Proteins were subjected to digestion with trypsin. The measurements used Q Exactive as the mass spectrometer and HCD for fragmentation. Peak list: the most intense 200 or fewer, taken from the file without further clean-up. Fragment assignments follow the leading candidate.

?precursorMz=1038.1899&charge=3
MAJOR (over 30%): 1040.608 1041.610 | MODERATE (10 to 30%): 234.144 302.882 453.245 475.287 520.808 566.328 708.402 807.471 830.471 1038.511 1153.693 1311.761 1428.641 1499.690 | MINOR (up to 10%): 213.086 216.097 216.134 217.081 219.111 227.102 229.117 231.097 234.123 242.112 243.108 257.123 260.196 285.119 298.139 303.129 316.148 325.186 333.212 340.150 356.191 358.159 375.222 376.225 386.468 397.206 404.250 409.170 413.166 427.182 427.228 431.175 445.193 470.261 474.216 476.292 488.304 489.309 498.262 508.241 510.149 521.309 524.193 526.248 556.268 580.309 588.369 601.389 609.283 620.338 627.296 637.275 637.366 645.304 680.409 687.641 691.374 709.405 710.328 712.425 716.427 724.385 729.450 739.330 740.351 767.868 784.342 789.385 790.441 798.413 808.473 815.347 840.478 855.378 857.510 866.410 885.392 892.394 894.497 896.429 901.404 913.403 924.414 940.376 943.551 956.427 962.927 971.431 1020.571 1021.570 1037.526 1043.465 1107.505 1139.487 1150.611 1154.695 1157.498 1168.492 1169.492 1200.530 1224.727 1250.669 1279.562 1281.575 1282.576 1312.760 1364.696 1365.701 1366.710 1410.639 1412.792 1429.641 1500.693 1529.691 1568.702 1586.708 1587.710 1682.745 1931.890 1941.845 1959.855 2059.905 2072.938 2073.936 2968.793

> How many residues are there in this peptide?
Length: 29 residues.

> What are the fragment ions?
234.144 (y2); 333.212 (y3); 404.250 (y4); 475.287 (y5); 588.369 (y6); 716.427 (y7); 830.471 (y8); 943.551 (y9); 1040.608 (y10); 520.808 (y10(2+)); 1153.693 (y11); 1224.727 (y12); 1311.761 (y13); 1412.792 (y14); 229.117 (b2); 358.159 (b3); 445.193 (b4); 645.304 (b6); 1168.492 (b10); 1281.575 (b11); 1428.641 (b12); 1499.690 (b13); 1586.708 (b14); 901.404 (b16(2+)); 1959.855 (b18); 2072.938 (b19); 216.134 (y2-18); 340.150 (b3-18); 427.182 (b4-18); 526.248 (b5-18); 627.296 (b6-18); 1410.639 (b12-18); 1568.702 (b14-18); 1682.745 (b15-18); 892.394 (b16-18(2+)); 1941.845 (b18-18); 971.431 (b18-18(2+)); 216.097 (int(NT)); 217.081 (int(ES)); 219.111 (int(FA)); 227.102 (int(PE)); 243.108 (int(NQ)); 285.119 (int(SNT-18)); 298.139 (int(VES-18)); 303.129 (int(SNT)); 316.148 (int(VES)); 325.186 (int(PIN)); 356.191 (int(INQ)); 427.228 (int(NQIA)); 453.245 (int(PINQ)); 524.193 (int(PEHC[+57.0215])); 566.328 (int(PINQI)); 637.275 (int(PEHC[+57.0215]I)); 637.366 (int(PINQIA)); 784.342 (int(PEHC[+57.0215]IF)); 476.292 (y5 isotope); 521.309 (y10(2+) isotope); 1041.610 (y10 isotope); 1154.695 (y11 isotope); 1169.492 (b10 isotope); 1282.576 (b11 isotope); 1312.760 (y13 isotope); 1429.641 (b12 isotope); 1500.693 (b13 isotope); 1587.710 (b14 isotope); 2073.936 (b19 isotope)

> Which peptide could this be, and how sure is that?
- EVESVTPEHC[+57.0215]IFASNTSALPINQIAAVSK [high, 95%]
- EVSEVTPEHC[+57.0215]IFASNTSALPINQIAAVSK [very low, 5%]
Two adjacent residues could be the other way round.

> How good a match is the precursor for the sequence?
The calculated m/z comes out at 1038.1922, for an error of -2.2 ppm.